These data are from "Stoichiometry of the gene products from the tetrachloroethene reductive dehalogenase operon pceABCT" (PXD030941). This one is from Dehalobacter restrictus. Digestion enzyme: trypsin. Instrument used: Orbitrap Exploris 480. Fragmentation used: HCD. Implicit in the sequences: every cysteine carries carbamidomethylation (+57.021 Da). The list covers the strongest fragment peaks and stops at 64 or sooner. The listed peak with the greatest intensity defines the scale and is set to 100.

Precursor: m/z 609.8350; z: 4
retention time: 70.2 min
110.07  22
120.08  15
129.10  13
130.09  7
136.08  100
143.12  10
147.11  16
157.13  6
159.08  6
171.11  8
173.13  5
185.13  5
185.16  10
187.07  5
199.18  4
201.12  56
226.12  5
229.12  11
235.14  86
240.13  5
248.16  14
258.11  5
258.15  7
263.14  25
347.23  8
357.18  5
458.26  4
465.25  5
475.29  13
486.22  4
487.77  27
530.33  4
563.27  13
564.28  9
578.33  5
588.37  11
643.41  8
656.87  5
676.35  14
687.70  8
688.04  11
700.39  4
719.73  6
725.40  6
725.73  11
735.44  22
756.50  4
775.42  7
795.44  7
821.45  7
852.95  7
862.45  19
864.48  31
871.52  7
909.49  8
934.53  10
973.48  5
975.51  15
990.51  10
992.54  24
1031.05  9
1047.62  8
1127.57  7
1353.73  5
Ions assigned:
- 147.11: y1
- 248.16: y2
- 563.27: y5
- 676.35: y6
- 775.42: y7
- 862.45: y8
- 990.51: y9
- 1127.57: y10
- 564.28: y10^2
- 1353.73: y12
- 795.44: y14^2
- 852.95: y15^2
- 909.49: y16^2
- 1031.05: y19^2
- 687.70: y19^3
- 725.40: y20^3
- 263.14: b2
- 129.10: y1-H2O
- 130.09: y1-NH3
- 973.48: y9-NH3
- 235.14: a2
- 143.12: int LG-CO
- 159.08: int GE-CO
- 171.11: int LG
- 187.07: int GE
- 240.13: int LGS-H2O
- 258.15: int LGS
- 465.25: int VLDH
- 110.07: imm(H)
- 136.08: imm(Y)
- 688.04: y19^3+i
- 725.73: y20^3+i
Best hit: YVLGSVLDHVLLHQSVIGEETK
Posterior probability: 99%
Molecular formula: C110H178N28O34; Monoisotopic mass: 2435.3060 Da; Share of listed intensity explained: 58%; Bond coverage: 14 of 21; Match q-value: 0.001; From protein: tryptophan synthase (GQ588_08295, A0A857DH23); Observed mass: 2435.311 Da
Likely also present: DIQEFIQSIK (2+, m/z 610.83): b2 229.12, y3 347.23, b3 357.18, y4 475.29, b4 486.22, y5 588.37, y6 735.44, y7 864.48, y8 992.54